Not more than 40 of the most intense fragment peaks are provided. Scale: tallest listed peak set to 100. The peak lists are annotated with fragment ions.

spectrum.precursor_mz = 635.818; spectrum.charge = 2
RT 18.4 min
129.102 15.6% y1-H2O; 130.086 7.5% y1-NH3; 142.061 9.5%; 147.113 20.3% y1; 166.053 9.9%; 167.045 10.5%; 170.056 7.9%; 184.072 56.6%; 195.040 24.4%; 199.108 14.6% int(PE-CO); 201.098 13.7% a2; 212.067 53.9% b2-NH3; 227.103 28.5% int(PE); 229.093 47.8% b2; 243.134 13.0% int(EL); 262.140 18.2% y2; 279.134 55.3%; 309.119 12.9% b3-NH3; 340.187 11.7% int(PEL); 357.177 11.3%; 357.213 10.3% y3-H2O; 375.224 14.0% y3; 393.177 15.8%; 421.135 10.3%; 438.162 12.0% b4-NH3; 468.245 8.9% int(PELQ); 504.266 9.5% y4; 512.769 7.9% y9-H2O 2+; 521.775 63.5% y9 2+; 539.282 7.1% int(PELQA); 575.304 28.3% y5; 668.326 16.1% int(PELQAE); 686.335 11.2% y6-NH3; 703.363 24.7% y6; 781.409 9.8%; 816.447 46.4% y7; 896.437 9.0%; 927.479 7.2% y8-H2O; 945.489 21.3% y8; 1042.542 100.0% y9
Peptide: NNPELQAEIDK
Probability correct: 0.99
Other candidates: n/a
Formula: C53H87N15O21; Monoisotopic mass: 1269.6201 Da; Intensity explained: 74%; Backbone bonds with an ion: 9 of 10; Order not fixed by the main ion series: none

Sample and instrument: The specimen is from Legionella pneumophila. Enzymatic digestion was performed using trypsin. Peptides were fragmented with HCD and the spectra were recorded on Q Exactive.